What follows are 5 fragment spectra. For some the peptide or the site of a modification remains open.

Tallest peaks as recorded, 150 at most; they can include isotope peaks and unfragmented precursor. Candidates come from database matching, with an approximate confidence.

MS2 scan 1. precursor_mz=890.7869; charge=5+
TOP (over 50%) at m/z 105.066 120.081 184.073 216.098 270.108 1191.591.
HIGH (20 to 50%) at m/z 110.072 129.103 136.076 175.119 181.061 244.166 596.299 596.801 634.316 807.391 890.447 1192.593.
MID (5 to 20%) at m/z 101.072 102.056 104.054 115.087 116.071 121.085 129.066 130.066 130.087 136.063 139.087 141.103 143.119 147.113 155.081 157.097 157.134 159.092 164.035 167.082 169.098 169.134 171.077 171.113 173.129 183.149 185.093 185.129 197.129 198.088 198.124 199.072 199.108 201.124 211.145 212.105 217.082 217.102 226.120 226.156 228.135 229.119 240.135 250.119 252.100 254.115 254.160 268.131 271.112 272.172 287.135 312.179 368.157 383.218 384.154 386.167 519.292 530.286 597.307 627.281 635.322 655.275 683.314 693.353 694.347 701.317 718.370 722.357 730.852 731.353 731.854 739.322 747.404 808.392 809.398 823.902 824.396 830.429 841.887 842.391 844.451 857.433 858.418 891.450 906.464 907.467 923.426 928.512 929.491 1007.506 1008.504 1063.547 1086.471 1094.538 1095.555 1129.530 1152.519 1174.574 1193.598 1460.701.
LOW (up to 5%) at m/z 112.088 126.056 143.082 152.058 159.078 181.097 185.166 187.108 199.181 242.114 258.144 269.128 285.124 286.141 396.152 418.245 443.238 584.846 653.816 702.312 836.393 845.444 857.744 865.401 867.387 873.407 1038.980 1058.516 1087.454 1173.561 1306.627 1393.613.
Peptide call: no reliable match

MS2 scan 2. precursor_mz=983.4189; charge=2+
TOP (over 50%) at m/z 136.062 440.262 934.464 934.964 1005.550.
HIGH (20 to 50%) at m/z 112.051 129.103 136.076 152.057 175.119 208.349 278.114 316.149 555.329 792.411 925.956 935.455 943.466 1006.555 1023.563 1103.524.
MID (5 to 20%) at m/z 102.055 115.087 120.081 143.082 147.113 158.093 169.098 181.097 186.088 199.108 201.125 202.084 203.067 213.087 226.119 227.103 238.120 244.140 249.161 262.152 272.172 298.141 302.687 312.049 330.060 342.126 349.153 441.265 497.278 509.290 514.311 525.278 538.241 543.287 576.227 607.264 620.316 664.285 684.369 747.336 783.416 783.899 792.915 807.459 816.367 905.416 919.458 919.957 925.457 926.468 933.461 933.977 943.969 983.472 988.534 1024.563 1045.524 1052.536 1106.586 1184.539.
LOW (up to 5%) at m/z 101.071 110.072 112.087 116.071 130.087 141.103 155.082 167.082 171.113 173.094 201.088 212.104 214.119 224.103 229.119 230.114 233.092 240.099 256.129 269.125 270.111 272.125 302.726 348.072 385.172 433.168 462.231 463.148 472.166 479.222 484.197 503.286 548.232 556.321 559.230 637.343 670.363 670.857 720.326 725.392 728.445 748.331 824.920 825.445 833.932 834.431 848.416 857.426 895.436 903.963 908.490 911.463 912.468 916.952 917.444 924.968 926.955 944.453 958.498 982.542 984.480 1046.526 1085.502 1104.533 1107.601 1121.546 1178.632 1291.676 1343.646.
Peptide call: SDIYNATPTGLQS[Phospho]PVS[Phospho]R
Match confidence: 98%
Fragment annotation:
ion	m/z
immonium Q	101.071
immonium R-17	112.087
immonium Y	136.076
y1-17	158.093
y1	175.119
b2	203.067
internal PTG-18	238.120
y2-98	244.140
internal PTG	256.129
b3-18	298.141
b3	316.149
y2	342.126
internal YNA	349.153
y4-98	440.262
y4-98+i	441.265
internal IYNA	462.231
b4	479.222
internal PTGLQ	497.278
y4	538.241
b5-17	576.227
y5-98	607.264
b6	664.285
b7-18	747.336
b7-18+i	748.331
y7-98	848.416
y8-98	905.416
y10-98	1103.524
y10-98+i	1104.533

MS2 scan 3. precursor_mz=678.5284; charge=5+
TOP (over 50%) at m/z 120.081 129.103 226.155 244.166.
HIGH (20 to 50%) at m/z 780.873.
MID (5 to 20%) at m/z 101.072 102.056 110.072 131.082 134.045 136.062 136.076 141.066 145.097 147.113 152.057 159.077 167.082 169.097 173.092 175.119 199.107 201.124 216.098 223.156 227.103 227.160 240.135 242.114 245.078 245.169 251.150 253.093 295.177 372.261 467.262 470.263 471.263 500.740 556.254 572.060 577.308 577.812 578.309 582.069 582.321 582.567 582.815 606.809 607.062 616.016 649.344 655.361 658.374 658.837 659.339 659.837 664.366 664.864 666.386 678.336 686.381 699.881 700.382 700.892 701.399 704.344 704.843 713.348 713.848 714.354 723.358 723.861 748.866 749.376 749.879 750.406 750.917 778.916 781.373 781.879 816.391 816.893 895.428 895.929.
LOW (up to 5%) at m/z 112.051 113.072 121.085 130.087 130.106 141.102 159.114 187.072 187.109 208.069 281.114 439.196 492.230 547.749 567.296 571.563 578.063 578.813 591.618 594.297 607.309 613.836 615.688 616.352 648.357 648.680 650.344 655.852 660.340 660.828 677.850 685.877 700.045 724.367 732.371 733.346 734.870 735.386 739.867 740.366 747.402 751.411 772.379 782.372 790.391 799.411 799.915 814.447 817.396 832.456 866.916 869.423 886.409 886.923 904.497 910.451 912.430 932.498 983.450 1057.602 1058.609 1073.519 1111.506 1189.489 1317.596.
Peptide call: none found

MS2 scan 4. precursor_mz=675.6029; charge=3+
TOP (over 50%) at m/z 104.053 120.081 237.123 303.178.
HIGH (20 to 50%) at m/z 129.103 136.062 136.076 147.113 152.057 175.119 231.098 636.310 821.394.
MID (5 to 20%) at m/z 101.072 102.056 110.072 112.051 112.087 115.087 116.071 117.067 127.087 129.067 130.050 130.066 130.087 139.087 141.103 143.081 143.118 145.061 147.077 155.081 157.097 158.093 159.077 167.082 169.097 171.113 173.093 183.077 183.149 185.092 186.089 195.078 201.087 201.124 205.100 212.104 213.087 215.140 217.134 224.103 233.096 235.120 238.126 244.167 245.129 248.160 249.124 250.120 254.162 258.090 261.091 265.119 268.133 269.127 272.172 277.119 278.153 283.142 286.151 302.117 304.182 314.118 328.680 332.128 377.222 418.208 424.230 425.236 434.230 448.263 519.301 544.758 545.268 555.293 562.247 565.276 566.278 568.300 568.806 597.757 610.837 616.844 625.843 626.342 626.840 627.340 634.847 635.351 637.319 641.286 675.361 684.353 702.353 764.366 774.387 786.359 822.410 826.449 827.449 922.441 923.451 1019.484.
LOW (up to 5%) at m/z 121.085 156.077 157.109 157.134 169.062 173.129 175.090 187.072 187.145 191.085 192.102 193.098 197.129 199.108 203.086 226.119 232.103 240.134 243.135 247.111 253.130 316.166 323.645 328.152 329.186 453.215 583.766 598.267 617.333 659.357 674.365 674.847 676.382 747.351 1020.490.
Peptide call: GSMEAMTMS[Phospho]PTGQAFDQR
Match confidence: 95%
Fragment annotation:
ion	m/z
immonium Q	101.072
immonium E	102.056
immonium M	104.053
immonium R-17	112.087
a2	117.067
immonium F	120.081
immonium F+i	121.085
b2	145.061
y1-18	157.109
y1-17	158.093
y1	175.119
b3-18	258.090
y4^2	283.142
y2-17	286.151
y2	303.178
y2+i	304.182
internal MEA-18	314.118
internal MEA	332.128
y3	418.208
y8-17^2	453.215
y10-98^2	544.758
y10-98^2+i	545.268
y4	565.276
y4+i	566.278
y5	636.310
y5+i	637.319
y6-17	747.351
y6	764.366
y7	821.394
y7+i	822.410
y8	922.441
y8+i	923.451
y9	1019.484
y9+i	1020.490

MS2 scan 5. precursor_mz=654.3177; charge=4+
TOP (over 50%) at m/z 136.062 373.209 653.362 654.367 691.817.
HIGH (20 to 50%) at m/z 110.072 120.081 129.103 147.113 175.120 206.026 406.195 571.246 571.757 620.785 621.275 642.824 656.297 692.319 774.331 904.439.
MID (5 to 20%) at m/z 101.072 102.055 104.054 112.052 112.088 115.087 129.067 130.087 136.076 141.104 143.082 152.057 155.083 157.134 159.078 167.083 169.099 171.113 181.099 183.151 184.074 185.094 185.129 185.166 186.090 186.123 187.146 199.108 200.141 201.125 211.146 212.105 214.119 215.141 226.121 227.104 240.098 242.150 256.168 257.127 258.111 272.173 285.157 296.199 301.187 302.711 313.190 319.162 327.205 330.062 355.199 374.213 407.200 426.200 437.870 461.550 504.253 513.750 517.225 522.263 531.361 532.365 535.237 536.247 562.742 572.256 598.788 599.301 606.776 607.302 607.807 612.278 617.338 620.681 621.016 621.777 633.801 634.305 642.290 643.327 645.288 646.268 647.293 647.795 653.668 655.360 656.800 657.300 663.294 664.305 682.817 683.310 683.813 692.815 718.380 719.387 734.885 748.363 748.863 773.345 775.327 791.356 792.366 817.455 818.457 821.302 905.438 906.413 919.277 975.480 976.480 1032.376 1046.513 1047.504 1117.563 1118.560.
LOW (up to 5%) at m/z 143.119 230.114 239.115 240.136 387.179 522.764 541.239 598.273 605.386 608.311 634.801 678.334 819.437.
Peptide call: no peptide assigned

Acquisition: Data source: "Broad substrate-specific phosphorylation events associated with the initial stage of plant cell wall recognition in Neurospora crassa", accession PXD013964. The sample is from Neurospora crassa. The spectra were recorded on Q Exactive.